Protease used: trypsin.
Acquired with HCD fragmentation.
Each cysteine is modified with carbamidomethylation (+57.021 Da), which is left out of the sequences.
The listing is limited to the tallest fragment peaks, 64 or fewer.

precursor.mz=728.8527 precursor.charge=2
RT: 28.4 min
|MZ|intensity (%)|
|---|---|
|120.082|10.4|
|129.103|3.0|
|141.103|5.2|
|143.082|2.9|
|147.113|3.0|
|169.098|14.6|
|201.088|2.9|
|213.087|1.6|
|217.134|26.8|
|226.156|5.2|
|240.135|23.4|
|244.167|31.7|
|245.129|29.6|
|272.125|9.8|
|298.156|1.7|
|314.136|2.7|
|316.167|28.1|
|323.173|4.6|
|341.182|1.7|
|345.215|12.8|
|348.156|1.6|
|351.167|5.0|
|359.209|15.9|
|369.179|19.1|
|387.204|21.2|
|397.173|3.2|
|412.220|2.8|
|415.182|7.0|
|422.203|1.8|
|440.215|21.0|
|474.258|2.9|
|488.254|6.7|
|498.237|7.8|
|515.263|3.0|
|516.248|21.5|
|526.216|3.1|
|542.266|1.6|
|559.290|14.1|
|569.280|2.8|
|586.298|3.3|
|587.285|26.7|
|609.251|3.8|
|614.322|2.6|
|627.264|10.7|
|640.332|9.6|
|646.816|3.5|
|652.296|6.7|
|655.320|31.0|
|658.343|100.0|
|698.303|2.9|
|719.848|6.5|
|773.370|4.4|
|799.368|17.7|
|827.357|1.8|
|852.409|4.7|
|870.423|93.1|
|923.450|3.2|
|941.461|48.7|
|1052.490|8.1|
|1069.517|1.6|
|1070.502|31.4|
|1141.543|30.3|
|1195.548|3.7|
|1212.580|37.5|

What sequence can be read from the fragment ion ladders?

In neutral form, the 2+ precursor at m/z 728.8527 has a mass of 1455.691 Da.

Reading the y ions from the C-terminus, with water plus a proton (19.018) as the start:
y1 147.113: +128.095 = K
y2 244.167: +97.054 = P
y3 345.215: +101.048 = T
y4 474.258: +129.043 = E
y6 658.343: +184.085 = perhaps P + S (order unknown)
y7 773.370: +115.027 = D
y8 870.423: +97.053 = P
y9 941.461: +71.038 = A
y10 1070.502: +129.041 = possibly E
y11 1141.543: +71.041 = A
y12 1212.580: +71.037 = A
Remaining mass between the last y ion and MH+: 244.12 = perhaps F + P, or L/I + M (order unknown)

b ladder (N-terminus first), start = proton (1.007):
b2 245.129: +244.122 = perhaps F + P, or L/I + M (order unknown)
b3 316.167: +71.038 = A
b4 387.204: +71.037 = A
b5 516.248: +129.044 = possibly E
b6 587.285: +71.037 = A
b8 799.368: +212.083 = perhaps D + P (order unknown)

That gives [gap 244.122]AA[gap 129.044]APD[gap 184.085]ETPK; these steps do not settle the rest.

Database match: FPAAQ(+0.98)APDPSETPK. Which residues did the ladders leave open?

244.122 = FP (calculated 244.121)
129.044 = Q(+0.98) (calculated 129.043)
184.085 = PS (calculated 184.085)
Total: 1455.688 Da calculated, 1455.691 Da from the precursor.

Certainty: 99%
Peak annotations:
mz,ion
120.082,imm F
129.103,y1-18
141.103,PA-28 internal
143.082,AA internal
147.113,y1
169.098,PA internal
201.088,AQ(+0.98) internal
213.087,PD internal
217.134,a2
226.156,y2-18
240.135,PAA internal
244.167,y2
245.129,b2
272.125,AAQ(+0.98) internal
298.156,b3-18
314.136,PSE internal
316.167,b3
345.215,y3
359.209,a4
369.179,PAAQ(+0.98) internal
387.204,b4
397.173,PDPS internal
415.182,PSET internal
440.215,PAAQ(+0.98)A internal
474.258,y4
488.254,a5
498.237,b5-18
516.248,b5
526.216,PDPSE internal
559.290,a6
569.280,b6-18
587.285,b6
627.264,PDPSET internal
640.332,y6-18
655.320,y13^2
658.343,y6
719.848,precursor-18^2
773.370,y7
799.368,b8
852.409,y8-18
870.423,y8
923.450,y9-18
941.461,y9
1052.490,y10-18
1070.502,y10
1141.543,y11
1212.580,y12